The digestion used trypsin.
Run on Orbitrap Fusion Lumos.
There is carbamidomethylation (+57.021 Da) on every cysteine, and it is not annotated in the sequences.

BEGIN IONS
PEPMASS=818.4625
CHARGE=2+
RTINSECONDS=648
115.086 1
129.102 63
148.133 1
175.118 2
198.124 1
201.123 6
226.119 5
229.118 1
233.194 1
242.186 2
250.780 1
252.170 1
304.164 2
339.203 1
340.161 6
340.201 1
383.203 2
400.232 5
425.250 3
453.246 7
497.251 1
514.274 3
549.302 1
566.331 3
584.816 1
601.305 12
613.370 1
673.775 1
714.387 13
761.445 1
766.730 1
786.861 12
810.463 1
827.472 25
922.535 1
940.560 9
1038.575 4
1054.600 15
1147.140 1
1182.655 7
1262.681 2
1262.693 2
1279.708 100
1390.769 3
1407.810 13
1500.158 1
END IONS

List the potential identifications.
1. DLKPQNILLSNPAGR [very strong, 99%]

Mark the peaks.
1279.708 y12, 827.472 y8, 1054.600 y10, 714.387 y7, 1407.810 y13, 601.305 y6, 940.560 y9, 1182.655 y11, 453.246 int PQNI, 340.161 int PQN, 201.123 a2, 400.232 y4, 226.119 int PQ, 1390.769 y13-NH3, 514.274 y5, 566.331 int PQNIL, 1262.681 y12-NH3, 175.118 y1, 242.186 int LK, 383.203 y4-NH3, 198.124 int PQ-CO, 497.251 y5-NH3, 339.203 b3-H2O, 922.535 b8, 229.118 b2

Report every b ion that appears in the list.
b2 and b8.